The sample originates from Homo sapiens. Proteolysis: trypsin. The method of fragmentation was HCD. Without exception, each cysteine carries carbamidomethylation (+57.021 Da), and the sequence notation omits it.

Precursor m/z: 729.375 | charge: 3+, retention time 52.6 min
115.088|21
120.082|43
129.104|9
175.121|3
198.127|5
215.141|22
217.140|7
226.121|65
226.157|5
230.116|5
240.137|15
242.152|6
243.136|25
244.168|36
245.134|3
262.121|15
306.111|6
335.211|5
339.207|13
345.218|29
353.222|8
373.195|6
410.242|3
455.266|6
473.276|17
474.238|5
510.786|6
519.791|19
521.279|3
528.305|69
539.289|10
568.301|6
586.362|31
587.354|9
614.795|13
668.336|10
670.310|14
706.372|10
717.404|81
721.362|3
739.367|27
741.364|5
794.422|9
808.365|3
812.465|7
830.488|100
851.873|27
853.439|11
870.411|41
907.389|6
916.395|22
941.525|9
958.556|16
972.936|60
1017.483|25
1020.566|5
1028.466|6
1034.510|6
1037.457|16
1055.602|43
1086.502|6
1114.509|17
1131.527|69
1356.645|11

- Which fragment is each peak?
  244.168 is y2, 345.218 is y3, 473.276 is y4, 586.362 is y5, 717.404 is y6, 830.488 is y7, 958.556 is y8, 1055.602 is y9, 528.305 is y9^2+, 240.137 is b2, 353.222 is b3, 410.242 is b4, 539.289 is b5, 668.336 is b6, 739.367 is b7, 870.411 is b8, 1017.483 is b9, 1131.527 is b10, 614.795 is b11^2+, 1356.645 is b12, 129.104 is y1-H2O, 226.157 is y2-H2O, 455.266 is y4-H2O, 941.525 is y8-NH3, 519.791 is y9-NH3^2+, 335.211 is b3-H2O, 521.279 is b5-H2O, 721.362 is b7-H2O, 1114.509 is b10-NH3, 670.310 is b12-NH3^2+, 198.127 is internal-PQ-CO, 217.140 is internal-LM-CO, 226.121 is internal-PQ, 230.116 is internal-QT, 242.152 is internal-QL, 245.134 is internal-LM, 262.121 is internal-FN, 339.207 is internal-PQL, 373.195 is internal-QLM, 120.082 is Imm-F

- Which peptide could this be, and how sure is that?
  1) (-17.03)-QKIGEEAMFNPQLMIQTPK - 0.99

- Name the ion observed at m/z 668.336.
  Peak m/z 668.336 -> b6: the first 6 residues (QKIGEE), charge 1+.

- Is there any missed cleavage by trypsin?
  Missed after K2; count 1.

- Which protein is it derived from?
  Protein patched homolog 1 (PTCH1, Q13635), residues 145 to 163.